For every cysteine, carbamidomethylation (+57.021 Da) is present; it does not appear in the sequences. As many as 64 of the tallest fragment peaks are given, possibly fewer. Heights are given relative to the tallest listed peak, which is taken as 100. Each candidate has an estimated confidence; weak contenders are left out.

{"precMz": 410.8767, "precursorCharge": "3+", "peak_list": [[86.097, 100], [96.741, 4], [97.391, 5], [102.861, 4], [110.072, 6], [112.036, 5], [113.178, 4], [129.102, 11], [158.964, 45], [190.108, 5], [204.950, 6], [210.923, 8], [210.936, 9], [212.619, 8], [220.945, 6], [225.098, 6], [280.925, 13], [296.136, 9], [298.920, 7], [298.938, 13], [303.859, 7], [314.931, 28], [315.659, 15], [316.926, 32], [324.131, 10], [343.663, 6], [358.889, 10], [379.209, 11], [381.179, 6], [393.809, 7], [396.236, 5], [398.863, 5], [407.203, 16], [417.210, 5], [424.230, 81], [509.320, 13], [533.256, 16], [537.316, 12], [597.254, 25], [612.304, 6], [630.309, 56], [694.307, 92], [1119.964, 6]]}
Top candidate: KASHIPSESM[Oxidation]K (very likely)
Modified residues: oxidation on M10
Calculated mass: 1229.6074 Da
Precursor mass error: +0.7 ppm
Intensity explained: 63%
Cleavages seen: 4 of 10
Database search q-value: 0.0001
Protein: Transcription termination factor FttA (fttA, A0A2K5ANQ1)
Stretches of unproven order: K1-H4, S7-E8, S9-K11
Fragment matches:
* 86.097 = Imm-L/I
* 110.072 = Imm-H
* 129.102 = y(1)-H2O
* 212.619 = b(4)²⁺
* 225.098 = int(SH)
* 296.136 = int(ASH)
* 381.179 = y(3)
* 396.236 = a(4)
* 407.203 = b(4)-NH3
* 417.210 = b(8)-NH3²⁺
* 424.230 = b(4)
* 509.320 = a(5)
* 533.256 = y(5)-CH4SO
* 537.316 = b(5)
* 597.254 = y(5)
* 630.309 = y(6)-CH4SO
* 694.307 = y(6)

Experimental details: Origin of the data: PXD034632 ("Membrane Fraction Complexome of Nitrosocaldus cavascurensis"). The analysed material came from Candidatus Nitrosocaldus cavascurensis. Conditions of this sample: material: cell membrane fraction; medium: freshwater medium with 1 mM ammonium chloride and 1 mM pyruvate; setting: bioreactor batch culture at 68 °C, pH 7.0; extract: n-dodecyl-beta-D-maltoside solubilized membrane proteins, blue-native PAGE gel bands. Proteins were proteolysed with trypsin. Spectrometer: Q Exactive HF. Where isotope peaks gave a fragment's charge, it was converted to its singly charged m/z.